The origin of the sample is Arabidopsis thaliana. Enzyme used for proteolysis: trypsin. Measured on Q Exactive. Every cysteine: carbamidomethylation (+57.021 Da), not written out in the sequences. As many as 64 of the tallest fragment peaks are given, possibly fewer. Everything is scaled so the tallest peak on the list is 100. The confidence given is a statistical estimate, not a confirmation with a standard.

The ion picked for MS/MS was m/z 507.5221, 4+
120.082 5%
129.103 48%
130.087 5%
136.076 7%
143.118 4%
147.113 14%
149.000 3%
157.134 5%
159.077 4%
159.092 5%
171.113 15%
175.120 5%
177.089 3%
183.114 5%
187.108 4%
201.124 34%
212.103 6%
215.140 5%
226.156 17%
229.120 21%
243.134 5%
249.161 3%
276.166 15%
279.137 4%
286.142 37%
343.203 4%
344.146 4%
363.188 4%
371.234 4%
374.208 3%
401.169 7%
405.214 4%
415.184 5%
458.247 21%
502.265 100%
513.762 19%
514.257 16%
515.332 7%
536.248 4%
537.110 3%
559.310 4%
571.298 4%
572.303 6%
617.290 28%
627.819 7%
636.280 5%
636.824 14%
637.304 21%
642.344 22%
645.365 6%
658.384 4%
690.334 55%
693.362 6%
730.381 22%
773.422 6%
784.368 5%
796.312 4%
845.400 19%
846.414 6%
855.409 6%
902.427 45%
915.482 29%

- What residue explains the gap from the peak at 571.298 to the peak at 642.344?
  The spacing of 71.046 matches alanine (A), whose residue mass is 71.037.

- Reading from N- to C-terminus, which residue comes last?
  Residue: lysine (K).

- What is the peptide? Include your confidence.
  VKDVEALEVEPKPETSEK
Probability: 99%

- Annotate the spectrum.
  129.10 (y1-H2O) | 130.09 (y1-NH3) | 147.11 (y1) | 343.20 (b3) | 344.15 (internal-DVE) | 363.19 (y3) | 415.18 (internal-DVEA) | 458.25 (y8++) | 513.76 (y9-H2O++) | 514.26 (y9-NH3++) | 571.30 (b5) | 572.30 (y10++) | 627.82 (y11-H2O++) | 636.82 (y11++) | 642.34 (b6) | 690.33 (y6) | 693.36 (y12++) | 773.42 (b14-H2O++) | 915.48 (y8)

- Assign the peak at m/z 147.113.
  You are looking at y1 at m/z 147.113, which corresponds to the last residue (K), charge 1+.

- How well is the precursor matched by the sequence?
  Theoretical m/z 507.5190; mass error +6.0 ppm.

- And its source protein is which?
  Neurofilament protein-like protein (At3g05900, F4J9K9), residues 233 to 250 (other genes whose proteins hold it: 2).